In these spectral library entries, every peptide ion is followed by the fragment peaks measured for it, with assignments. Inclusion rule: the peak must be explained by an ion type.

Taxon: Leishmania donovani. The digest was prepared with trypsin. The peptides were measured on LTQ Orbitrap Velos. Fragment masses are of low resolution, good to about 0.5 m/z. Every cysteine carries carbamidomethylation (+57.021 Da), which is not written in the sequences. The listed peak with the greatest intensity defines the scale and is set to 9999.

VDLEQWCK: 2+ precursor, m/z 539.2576
187.12 (rel. 1478) a2
215.04 (rel. 3713) b2
307.13 (rel. 2055) y2
328.24 (rel. 1468) b3
429.26 (rel. 1031) a4
432.43 (rel. 812) y6^2+
439.23 (rel. 1060) b4-18
457.30 (rel. 1988) b4
493.17 (rel. 6176) y3
585.37 (rel. 1123) b5
603.32 (rel. 1049) y4-18
604.33 (rel. 2037) y4-17
621.33 (rel. 8979) y4
750.34 (rel. 7870) y5
771.44 (rel. 1745) b6
846.45 (rel. 869) y6-17
863.43 (rel. 9999) y6
931.40 (rel. 2315) b7
960.45 (rel. 617) y7-18
978.44 (rel. 3254) y7
Confidence: near certain, 99%

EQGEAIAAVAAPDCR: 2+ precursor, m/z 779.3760
335.16 (rel. 1193) y2
444.24 (rel. 820) b4
497.16 (rel. 801) b5-18
547.30 (rel. 9999) y4
548.25 (rel. 778) y4 iso1
611.42 (rel. 711) b6-17
618.31 (rel. 3003) y5
619.51 (rel. 630) y5 iso1
628.22 (rel. 1189) b6
682.36 (rel. 723) b7-17
689.36 (rel. 3796) y6
690.28 (rel. 705) y6 iso1
752.29 (rel. 1310) b8-18
788.45 (rel. 2424) y7
851.45 (rel. 1841) b9-18
859.47 (rel. 1993) y8
869.49 (rel. 2209) b9
922.48 (rel. 1155) b10-18
930.61 (rel. 1847) y9
940.52 (rel. 578) b10
1011.47 (rel. 2204) b11
1043.44 (rel. 1041) y10
1383.63 (rel. 725) b14
Confidence: near certain, 99%